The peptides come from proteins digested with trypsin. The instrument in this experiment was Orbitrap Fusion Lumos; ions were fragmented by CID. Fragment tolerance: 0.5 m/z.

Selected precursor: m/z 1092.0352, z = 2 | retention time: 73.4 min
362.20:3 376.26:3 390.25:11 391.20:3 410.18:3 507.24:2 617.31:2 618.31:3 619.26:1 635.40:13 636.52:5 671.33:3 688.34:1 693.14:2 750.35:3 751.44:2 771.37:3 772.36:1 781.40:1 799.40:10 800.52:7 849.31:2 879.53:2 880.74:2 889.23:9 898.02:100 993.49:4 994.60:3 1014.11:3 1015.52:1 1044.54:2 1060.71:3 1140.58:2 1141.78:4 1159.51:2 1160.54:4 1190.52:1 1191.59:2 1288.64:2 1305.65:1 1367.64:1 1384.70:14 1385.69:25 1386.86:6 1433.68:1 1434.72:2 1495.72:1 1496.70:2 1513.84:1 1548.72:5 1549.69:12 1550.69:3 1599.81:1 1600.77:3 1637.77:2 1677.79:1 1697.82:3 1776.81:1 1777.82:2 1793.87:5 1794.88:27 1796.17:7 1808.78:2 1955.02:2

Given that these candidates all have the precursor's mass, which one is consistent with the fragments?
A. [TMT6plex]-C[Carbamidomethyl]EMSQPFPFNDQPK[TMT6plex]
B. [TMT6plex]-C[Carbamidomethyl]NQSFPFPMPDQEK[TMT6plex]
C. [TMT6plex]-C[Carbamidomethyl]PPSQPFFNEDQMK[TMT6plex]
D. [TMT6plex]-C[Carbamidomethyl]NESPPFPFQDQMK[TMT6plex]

Answer C: [TMT6plex]-C[Carbamidomethyl]PPSQPFFNEDQMK[TMT6plex]. Totals of matched b and y ions: 3 for A, 4 for B, 19 for C and 10 for D.

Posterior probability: 99%
Assigned peaks:
mz,ion
376.26,y1
507.24,y2
635.40,y3
750.35,y4
993.49,y6
1140.58,y7
1384.70,y9
693.14,y9 2+
1793.87,y13
390.25,b1
671.33,b4
799.40,b5
1433.68,b10
1548.72,b11
618.31,y3-NH3
781.40,b5-H2O
362.20,a1
771.37,a5
391.20,b1 13C
619.26,y3-NH3 13C
636.52,y3 13C
751.44,y4 13C
994.60,y6 13C